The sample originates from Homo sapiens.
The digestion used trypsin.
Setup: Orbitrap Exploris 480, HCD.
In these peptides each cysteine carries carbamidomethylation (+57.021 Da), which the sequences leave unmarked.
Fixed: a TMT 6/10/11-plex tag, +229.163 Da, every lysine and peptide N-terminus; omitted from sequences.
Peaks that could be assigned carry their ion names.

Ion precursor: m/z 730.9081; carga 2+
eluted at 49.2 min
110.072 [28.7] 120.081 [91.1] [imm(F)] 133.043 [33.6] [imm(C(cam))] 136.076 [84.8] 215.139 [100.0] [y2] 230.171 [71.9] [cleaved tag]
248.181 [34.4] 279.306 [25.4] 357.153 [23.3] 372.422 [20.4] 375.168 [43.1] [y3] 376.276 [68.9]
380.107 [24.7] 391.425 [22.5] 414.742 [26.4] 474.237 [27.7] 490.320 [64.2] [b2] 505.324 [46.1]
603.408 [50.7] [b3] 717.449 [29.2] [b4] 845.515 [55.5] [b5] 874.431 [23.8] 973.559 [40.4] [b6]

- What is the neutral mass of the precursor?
  Take the m/z, subtract 1.00728, multiply what remains by 2, and you get 1459.802 Da.

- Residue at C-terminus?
  Valine [V].

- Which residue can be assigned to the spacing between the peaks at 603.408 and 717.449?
  Between the peaks lies a gap of 114.041, matching asparagine (N), for which the residue mass is 114.043.

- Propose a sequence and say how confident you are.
  FLLNQQICPV (near certain, 99%)